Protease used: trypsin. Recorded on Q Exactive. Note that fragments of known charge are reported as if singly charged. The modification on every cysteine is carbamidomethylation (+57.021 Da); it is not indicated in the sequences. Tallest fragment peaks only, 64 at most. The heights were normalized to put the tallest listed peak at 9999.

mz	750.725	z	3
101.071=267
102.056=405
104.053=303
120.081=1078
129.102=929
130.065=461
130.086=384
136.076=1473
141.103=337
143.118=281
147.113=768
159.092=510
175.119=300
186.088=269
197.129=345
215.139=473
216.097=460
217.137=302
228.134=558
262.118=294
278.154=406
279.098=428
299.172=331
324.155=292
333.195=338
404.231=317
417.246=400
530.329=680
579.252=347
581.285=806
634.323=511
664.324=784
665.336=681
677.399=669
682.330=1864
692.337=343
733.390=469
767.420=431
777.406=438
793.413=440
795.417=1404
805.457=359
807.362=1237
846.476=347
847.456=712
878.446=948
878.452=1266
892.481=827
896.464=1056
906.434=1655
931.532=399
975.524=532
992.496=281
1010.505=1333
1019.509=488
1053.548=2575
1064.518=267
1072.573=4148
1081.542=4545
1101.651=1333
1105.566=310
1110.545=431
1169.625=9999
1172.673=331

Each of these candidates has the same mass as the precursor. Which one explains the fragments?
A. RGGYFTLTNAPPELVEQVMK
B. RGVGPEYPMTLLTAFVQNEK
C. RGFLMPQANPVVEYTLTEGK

It is A, RGGYFTLTNAPPELVEQVMK.

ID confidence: 99%
Interpreted peaks:
  1169.63 y10
  1081.54 b10
  1072.57 y9
  1053.55 a10
  682.33 b6
  136.08 imm Y
  795.42 b7
  1010.51 b9
  878.45 b8-H2O
  120.08 imm F
  896.46 b8
  129.10 y1-H2O
  581.29 b5
  664.32 b6-H2O
  147.11 y1
  228.13 QV internal
  975.52 y8
  634.32 y5
  215.14 TL internal
  733.39 y6
  216.10 TN internal
  777.41 b7-H2O
  767.42 a7
  278.15 y2
  102.06 imm E
  130.09 y1-NH3
  846.48 y7
  197.13 TL-H2O internal
  104.05 imm M
  324.16 PPE internal
  992.50 b9-H2O
  186.09 NA internal
  1064.52 b10-NH3
  101.07 imm Q